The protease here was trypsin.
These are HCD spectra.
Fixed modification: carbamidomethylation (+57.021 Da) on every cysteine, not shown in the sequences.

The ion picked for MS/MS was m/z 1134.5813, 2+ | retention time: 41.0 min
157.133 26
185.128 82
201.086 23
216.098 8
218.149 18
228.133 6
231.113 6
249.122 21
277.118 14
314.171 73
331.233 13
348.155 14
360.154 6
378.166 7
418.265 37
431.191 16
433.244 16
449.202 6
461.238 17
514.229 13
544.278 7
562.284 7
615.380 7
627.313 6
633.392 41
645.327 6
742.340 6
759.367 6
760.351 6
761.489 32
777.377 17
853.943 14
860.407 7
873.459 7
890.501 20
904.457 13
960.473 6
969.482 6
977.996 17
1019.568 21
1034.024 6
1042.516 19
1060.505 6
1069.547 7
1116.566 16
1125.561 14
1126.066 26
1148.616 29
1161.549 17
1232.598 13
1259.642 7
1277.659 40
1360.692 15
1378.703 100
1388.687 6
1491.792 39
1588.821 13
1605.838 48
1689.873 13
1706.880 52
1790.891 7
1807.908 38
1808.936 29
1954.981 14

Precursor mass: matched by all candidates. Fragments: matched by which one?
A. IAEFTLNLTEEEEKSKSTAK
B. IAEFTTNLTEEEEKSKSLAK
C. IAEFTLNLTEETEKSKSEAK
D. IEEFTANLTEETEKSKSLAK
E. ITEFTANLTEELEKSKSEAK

B. Ion matches (b and y): 12 for A, 24 for B, 12 for C, 6 for D and 10 for E.

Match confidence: 99%
Peak assignments: 157.13: a_2, 185.13: b_2, 201.09: AE internal, 216.10: TN internal, 218.15: y_2, 228.13: NL internal, 231.11: FT-H2O internal, 249.12: FT internal, 277.12: EF internal, 314.17: b_3, 331.23: y_3, 348.16: AEF internal, 360.15: EFT-H2O internal, 378.17: EFT internal, 418.27: y_4, 433.24: a_4, 449.20: AEFT internal, 461.24: b_4, 544.28: b_5-H2O, 562.28: b_5, 615.38: y_6-H2O, 633.39: y_6, 645.33: b_6-H2O, 759.37: b_7-H2O, 760.35: b_7-NH3, 761.49: y_7, 777.38: b_7, 853.94: y_15²⁺, 904.46: y_16²⁺, 960.47: b_17-H2O²⁺, 969.48: b_17²⁺, 978.00: y_17²⁺, 1019.57: y_9, 1042.52: y_18²⁺, 1126.07: p-NH3²⁺, 1148.62: y_10, 1259.64: y_11-H2O, 1277.66: y_11, 1360.69: y_12-H2O, 1378.70: y_12, 1491.79: y_13, 1588.82: y_14-NH3, 1605.84: y_14, 1689.87: y_15-NH3, 1706.88: y_15, 1790.89: y_16-NH3, 1807.91: y_16, 1954.98: y_17